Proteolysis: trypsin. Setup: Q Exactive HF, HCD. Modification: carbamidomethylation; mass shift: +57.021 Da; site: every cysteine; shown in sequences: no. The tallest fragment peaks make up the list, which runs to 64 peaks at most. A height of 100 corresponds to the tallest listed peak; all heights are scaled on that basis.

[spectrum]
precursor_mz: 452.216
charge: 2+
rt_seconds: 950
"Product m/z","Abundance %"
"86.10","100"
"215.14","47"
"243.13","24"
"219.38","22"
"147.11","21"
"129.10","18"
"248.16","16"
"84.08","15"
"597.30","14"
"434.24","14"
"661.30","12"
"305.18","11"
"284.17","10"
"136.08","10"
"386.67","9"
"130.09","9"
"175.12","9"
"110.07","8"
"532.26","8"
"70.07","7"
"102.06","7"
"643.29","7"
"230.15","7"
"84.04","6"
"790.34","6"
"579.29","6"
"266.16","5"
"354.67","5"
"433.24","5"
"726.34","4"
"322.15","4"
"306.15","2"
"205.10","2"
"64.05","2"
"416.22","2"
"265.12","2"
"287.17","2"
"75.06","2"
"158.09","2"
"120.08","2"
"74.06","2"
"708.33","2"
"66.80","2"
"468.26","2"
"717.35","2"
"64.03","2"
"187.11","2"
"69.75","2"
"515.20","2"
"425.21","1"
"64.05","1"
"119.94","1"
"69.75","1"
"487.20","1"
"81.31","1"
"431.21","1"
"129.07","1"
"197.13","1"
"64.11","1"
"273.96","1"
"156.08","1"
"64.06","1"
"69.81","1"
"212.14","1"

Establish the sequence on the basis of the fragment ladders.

A neutral mass of 902.417 Da follows from the precursor at m/z 452.216 with charge 2+.

We read the y series from the C-terminus, starting from water plus a proton (19.018):
y1 147.11: +128.09 = K
y2 284.17: +137.06 = H
y3 431.21: +147.04 = M(+15.99)
y4 532.26: +101.05 = T
y5 661.30: +129.04 = E
y6 790.34: +129.04 = E
What is left from the last y ion to MH+: 113.08 = L/I

The match is LEETM(ox)HK (calculated mass 902.417 Da). The masses do not tell L from I, so that choice is not read from the ladders.

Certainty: high
Fragment ions: 74.06 imm. T, 84.04 imm. E-18, 84.08 imm. K-17, 86.10 imm. L/I, 102.06 imm. E, 110.07 imm. H, 129.10 y1-18, 130.09 y1-17, 147.11 y1, 215.14 a2, 243.13 b2, 266.16 y2-18, 284.17 y2, 322.15 y5-18^2+, 386.67 y6-18^2+, 431.21 y3, 468.26 y4-64, 532.26 y4, 597.30 y5-64, 643.29 y5-18, 661.30 y5, 726.34 y6-64, 790.34 y6